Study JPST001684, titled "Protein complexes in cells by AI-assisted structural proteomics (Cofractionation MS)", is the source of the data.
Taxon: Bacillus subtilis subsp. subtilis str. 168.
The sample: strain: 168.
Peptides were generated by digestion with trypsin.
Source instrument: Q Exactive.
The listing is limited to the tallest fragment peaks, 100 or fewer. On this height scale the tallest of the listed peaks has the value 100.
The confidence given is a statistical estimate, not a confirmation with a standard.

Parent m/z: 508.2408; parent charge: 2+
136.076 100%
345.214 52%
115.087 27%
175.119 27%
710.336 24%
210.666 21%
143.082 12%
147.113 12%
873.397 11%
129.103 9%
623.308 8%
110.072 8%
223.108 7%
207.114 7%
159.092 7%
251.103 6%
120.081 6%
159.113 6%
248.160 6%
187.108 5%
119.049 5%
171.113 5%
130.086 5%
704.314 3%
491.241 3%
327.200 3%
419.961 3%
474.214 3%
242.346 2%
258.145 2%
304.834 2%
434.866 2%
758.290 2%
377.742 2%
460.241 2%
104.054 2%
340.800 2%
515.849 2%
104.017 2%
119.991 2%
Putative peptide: AAYSYDPTK
Conf.: 99%
Elemental formula: C46H66N10O16 | Calculated monoisotopic mass: 1014.4658 Da | Precursor error: +1.2 ppm | Matched intensity: 68% | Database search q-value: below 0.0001 | Protein: Arginine decarboxylase (speA, P21885) | Location: 316-324 | Species: Bacillus subtilis | Precursor neutral mass: 1014.467 Da | Order not fixed by the main ion series: none
Annotated peaks: y_1 at 147.11, y_2 at 248.16, y_3 at 345.21, y_4 at 460.24, y_5 at 623.31, y_6 at 710.34, y_7 at 873.40, b_2 at 143.08, y_1-H2O at 129.10, y_1-NH3 at 130.09, y_3-H2O at 327.20, a_2 at 115.09, internal-YS-CO at 223.11, internal-YS at 251.10, imm. Y at 136.08